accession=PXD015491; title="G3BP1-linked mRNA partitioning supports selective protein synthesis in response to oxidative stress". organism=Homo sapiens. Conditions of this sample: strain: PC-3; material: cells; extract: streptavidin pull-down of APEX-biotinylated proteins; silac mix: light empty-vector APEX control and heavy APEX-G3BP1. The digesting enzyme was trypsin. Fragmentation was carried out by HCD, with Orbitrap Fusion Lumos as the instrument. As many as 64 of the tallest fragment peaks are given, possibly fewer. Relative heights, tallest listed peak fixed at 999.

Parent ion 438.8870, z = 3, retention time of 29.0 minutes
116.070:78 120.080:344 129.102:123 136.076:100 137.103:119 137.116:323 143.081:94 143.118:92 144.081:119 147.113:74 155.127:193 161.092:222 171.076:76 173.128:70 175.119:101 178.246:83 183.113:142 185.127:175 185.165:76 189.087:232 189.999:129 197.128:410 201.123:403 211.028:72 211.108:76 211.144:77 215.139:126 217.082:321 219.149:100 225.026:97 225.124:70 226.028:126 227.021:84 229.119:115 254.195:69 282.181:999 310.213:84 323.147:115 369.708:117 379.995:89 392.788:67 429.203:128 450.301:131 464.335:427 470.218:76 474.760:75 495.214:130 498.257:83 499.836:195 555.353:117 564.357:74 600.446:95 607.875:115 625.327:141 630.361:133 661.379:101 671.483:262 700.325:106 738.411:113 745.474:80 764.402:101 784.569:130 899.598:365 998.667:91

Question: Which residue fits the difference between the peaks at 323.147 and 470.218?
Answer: The match is phenylalanine (F): gap 147.071, residue mass 147.068.

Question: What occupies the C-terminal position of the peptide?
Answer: Residue: arginine (R).

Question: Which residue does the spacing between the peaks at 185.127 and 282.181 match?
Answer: Here the gap is 97.054, a match for proline (P) with its residue mass of 97.053.

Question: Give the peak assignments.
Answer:
185.127  y1 +R(+10)
282.181  y2 +P
498.257  y4 +TD
323.147  b3 +ANH
470.218  b4 +F
700.325  b6-H2O
120.080  immonium F

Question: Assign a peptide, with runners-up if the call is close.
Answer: ANHFFTVTDPR(+10) (firm)

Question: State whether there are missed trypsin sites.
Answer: Zero.

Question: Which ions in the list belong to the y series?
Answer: y1, y2 and y4.

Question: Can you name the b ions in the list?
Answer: b3 and b4.

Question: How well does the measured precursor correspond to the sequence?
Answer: 0.0 ppm, based on a calculated m/z of 438.8870.